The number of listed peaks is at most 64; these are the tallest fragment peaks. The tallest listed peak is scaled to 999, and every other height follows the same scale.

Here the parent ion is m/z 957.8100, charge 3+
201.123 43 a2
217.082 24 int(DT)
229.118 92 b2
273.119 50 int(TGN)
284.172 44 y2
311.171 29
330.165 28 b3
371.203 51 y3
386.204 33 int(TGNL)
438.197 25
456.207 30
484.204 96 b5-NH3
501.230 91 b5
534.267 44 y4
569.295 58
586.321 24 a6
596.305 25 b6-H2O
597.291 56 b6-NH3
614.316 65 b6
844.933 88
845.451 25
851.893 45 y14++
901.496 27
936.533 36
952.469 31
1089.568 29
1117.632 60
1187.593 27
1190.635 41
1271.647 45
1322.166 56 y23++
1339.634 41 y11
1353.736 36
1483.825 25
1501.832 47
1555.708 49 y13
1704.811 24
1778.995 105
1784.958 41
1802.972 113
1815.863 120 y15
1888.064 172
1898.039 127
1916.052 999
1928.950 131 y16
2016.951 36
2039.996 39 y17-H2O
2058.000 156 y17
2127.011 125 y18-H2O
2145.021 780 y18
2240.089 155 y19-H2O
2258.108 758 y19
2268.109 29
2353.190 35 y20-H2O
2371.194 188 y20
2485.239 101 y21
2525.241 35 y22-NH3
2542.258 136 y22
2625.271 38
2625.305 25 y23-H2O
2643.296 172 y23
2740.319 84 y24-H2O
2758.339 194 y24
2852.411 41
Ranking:
- IDTGNLLSELLFTDRDFSSNVYSHK | 0.99
Theoretical neutral mass: 2870.4087 Da
Precursor error: -0.2 ppm
Matched intensity: 64%
Backbone bonds with an ion: 16 of 24
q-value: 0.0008
Organism: Nematostella vectensis
Precursor neutral mass: 2870.408 Da
Order not fixed by the main ion series: T13-D14, R15-V21, H24-K25

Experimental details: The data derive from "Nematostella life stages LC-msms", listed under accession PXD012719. The sample was sourced from Nematostella vectensis. The protease here was trypsin. Data were collected on Q Exactive. Where isotope peaks gave a fragment's charge, it was converted to its singly charged m/z.